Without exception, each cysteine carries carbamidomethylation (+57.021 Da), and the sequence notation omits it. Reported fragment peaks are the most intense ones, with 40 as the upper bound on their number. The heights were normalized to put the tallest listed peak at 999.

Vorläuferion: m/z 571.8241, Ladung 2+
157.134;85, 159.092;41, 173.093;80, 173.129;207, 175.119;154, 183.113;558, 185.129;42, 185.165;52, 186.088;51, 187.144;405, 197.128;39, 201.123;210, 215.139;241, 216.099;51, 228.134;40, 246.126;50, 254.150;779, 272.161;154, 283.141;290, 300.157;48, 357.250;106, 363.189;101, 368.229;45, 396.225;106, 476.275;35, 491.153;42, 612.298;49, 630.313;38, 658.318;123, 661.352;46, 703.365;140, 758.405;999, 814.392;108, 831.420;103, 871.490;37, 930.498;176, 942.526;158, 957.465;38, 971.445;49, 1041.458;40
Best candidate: VTALPGQISEK, confident, 99%
Modified residues: none
Elemental formula: C50H87N13O17
Matched intensity: 65%
Protein match: Uncharacterized protein (FCP_1, B8CGD3)
Location: 359-369
Neutral mass: 1141.634 Da
Peak annotations:
- int. AL-28, 157.134
- int. TA, 173.093
- a2, 173.129
- b2-18, 183.113
- int. AL, 185.129
- int. GQ, 186.088
- b2, 201.123
- b3-18, 254.150
- b3, 272.161
- int. PGQ, 283.141
- y3, 363.189
- int. LPGQ, 396.225
- y4, 476.275
- int. PGQISE, 612.298
- y6, 661.352
- y7, 758.405
- y8, 871.490
- y9, 942.526

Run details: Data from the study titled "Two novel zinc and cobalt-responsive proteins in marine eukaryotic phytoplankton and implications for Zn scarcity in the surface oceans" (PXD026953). Experimental condition: organism: Thalassiosira pseudonana; strain: CCMP1335; material: whole cells; treatment: cobalt added (no zinc); time: log phase; medium: EDTA-buffered trace metal seawater medium. Digest: trypsin. Measured on Q Exactive.